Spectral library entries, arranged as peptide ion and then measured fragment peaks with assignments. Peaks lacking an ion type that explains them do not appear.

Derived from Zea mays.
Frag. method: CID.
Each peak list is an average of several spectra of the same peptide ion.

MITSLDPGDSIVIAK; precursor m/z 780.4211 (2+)
• 217.133,143 <a2>
• 245.127,112 <b2>
• 328.163,35 <b3-H2O>
• 331.228,70 <y3>
• 346.173,140 <b3>
• 415.194,176 <b4-H2O>
• 417.191,232 <internal TSLD>
• 430.296,67 <y4>
• 433.204,120 <b4>
• 450.256,62 <y9++>
• 518.292,85 <a5>
• 528.276,130 <b5-H2O>
• 546.286,71 <b5>
• 569.284,85 <internal PGDSIV>
• 630.410,67 <y6>
• 643.301,58 <b6-H2O>
• 658.350,103 <y13++>
• 661.313,277 <b6>
• 745.434,42 <y7>
• 771.404,72 <parent-H2O++>
• 802.456,80 <y8>
• 899.507,999 <y9>
• 1014.533,522 <y10>
• 1127.615,114 <y11>
• 1214.648,127 <y12>
• 1315.693,130 <y13>
Probability: 99%